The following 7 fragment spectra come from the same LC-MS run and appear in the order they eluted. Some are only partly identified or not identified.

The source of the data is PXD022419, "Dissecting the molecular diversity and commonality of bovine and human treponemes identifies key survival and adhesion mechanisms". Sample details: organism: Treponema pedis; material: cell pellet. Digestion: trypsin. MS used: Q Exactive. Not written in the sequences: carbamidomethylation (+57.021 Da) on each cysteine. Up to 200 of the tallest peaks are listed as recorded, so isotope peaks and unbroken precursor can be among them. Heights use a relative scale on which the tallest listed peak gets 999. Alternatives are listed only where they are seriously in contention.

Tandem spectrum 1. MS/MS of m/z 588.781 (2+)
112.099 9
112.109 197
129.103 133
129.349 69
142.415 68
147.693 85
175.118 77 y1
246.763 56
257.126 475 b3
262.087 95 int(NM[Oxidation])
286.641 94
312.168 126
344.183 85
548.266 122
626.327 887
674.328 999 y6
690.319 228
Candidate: AANM[Oxidation]VPAEAMR
Confidence in the match: moderate
Competing matches: AANMVPAEAM[Oxidation]R - very low
Localization is not certain.

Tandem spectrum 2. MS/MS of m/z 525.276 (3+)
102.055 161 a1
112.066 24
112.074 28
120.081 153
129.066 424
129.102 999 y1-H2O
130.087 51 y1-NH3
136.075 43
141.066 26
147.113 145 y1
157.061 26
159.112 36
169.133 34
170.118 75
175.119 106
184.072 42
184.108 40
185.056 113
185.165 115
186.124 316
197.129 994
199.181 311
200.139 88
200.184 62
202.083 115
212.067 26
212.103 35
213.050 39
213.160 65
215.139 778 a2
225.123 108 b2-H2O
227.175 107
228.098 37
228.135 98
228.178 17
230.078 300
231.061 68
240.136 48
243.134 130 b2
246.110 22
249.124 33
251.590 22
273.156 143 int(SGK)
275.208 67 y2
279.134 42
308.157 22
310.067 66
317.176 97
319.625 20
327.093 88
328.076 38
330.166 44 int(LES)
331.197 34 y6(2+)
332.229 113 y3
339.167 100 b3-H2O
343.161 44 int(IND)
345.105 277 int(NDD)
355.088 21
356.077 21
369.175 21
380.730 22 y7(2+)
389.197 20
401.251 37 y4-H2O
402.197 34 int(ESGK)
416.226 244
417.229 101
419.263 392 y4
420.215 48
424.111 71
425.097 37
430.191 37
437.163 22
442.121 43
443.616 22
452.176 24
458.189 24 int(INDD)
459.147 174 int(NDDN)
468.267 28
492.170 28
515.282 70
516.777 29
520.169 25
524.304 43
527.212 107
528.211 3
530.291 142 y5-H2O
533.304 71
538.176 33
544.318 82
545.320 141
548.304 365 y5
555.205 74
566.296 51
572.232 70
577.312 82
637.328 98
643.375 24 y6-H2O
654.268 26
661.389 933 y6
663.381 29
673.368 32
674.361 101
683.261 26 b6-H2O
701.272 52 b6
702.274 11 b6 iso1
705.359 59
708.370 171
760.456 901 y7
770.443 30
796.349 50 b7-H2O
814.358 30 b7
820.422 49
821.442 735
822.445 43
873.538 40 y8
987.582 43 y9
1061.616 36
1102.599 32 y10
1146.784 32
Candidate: EINDDNIVLESGKK
Confidence in the match: very high
Residues whose order the peaks leave open: E1-I2, N3-D4

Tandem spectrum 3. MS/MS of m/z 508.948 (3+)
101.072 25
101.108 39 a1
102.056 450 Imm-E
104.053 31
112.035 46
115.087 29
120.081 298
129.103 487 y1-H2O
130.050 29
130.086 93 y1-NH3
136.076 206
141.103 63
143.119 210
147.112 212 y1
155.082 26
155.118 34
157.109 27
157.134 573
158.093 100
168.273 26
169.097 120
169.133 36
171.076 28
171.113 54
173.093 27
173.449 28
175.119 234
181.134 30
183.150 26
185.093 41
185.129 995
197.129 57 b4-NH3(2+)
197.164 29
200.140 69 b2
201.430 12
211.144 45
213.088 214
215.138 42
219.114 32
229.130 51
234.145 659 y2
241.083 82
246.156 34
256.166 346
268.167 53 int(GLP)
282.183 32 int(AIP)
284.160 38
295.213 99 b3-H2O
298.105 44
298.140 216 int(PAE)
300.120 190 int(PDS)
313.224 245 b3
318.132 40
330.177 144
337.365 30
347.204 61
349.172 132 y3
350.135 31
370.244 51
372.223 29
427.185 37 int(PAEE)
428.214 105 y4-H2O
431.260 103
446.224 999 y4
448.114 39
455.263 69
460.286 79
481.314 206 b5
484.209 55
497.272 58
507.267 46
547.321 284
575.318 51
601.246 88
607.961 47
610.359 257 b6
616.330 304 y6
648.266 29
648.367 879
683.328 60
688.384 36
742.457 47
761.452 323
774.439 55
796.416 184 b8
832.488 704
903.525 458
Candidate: KAIPAEEGLGLPDSK
Confidence in the match: very high
Residues whose order the peaks leave open: K1-A2, P4-A5, E7-G8, G10-L11
Probable second peptide in the scan: IAAITSITAR (2+), giving 175.119 y1, 185.129 b2, 246.156 y2, 256.166 b3, 347.204 y3, 460.286 y4, 547.321 y5, 648.367 y6, 761.452 y7, 832.488 y8, 903.525 y9

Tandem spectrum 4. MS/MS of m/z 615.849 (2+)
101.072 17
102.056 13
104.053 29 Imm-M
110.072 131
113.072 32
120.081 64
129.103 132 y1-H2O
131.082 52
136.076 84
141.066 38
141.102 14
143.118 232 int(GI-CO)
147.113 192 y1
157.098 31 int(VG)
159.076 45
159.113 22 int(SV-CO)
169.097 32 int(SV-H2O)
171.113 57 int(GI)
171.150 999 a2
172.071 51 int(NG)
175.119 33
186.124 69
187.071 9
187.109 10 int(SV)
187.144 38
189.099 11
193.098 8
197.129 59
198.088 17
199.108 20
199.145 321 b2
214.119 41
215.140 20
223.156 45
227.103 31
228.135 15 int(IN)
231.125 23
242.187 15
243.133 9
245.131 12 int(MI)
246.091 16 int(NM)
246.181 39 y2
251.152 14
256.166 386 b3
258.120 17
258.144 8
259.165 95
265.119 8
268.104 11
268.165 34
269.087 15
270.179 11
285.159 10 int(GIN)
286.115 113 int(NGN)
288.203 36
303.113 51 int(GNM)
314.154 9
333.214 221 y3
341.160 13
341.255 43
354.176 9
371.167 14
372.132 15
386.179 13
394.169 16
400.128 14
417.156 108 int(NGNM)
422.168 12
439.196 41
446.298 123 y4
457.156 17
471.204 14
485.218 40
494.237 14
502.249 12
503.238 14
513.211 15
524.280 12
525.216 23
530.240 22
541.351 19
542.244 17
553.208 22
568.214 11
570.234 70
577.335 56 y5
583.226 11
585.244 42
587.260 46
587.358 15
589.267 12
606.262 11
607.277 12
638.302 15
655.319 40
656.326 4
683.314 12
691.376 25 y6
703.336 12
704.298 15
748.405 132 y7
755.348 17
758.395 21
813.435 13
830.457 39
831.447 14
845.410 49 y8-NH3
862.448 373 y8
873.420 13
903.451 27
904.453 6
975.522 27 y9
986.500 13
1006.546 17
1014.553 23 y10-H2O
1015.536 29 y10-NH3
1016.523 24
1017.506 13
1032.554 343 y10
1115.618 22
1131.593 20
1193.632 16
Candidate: VVGINGNMISVK
Confidence in the match: very high
Residues whose order the peaks leave open: none

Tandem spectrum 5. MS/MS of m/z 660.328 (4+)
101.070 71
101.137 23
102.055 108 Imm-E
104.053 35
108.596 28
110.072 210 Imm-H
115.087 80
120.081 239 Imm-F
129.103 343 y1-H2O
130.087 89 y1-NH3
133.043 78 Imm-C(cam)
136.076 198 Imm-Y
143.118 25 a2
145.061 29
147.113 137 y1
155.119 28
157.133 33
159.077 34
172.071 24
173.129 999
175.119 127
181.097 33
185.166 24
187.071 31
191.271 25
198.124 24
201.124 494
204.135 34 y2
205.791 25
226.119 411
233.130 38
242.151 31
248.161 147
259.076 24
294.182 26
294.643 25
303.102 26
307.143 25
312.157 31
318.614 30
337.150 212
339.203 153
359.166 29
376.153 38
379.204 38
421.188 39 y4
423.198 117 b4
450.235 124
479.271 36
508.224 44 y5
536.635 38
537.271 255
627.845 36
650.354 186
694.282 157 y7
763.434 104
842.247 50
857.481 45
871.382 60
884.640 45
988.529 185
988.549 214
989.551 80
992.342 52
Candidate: AVDHVSFDIYKGETLGIVGESGCGK
Confidence in the match: high
Residues whose order the peaks leave open: A1-H4, V5-V18, G19-E20, G22-C23
Probable second peptide in the scan: SLEPQIISAMTK (2+), giving 201.124 b2, 248.161 y2, 379.204 y3, 450.235 y4, 537.271 y5, 650.354 y6, 763.434 y7, 988.549 y9

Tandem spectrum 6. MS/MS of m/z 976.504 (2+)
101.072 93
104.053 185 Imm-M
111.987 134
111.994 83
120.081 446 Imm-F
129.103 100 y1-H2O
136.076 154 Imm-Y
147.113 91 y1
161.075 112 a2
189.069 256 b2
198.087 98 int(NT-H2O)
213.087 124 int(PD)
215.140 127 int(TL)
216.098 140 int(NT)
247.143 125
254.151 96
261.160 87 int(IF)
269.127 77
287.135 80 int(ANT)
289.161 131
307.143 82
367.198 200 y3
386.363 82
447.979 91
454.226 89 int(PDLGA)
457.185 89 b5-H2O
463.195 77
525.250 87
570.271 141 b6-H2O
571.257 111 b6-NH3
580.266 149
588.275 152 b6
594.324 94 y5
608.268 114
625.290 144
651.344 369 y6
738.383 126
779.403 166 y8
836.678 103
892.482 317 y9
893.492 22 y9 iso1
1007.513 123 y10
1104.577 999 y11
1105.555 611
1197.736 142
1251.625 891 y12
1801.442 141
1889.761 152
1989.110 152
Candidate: GMANTLIFPDLGAGNIGYK
Confidence in the match: very high
Residues whose order the peaks leave open: G1-M2, A3-L6, G12-A13, N15-I16, G17-Y18

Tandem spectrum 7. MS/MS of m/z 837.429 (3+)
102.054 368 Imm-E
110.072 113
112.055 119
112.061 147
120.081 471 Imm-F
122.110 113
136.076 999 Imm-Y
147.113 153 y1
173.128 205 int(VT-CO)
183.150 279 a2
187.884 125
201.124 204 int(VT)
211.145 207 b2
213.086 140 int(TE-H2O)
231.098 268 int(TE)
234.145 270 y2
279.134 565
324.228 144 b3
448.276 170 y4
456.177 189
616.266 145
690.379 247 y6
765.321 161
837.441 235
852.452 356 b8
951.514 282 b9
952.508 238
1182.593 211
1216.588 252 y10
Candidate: LPLIGNDEVTELSEYFNQTISK
Confidence in the match: high
Residues whose order the peaks leave open: L1-P2, I4-E8, T10-L12, S13-F16, N17-Q18, T19-I20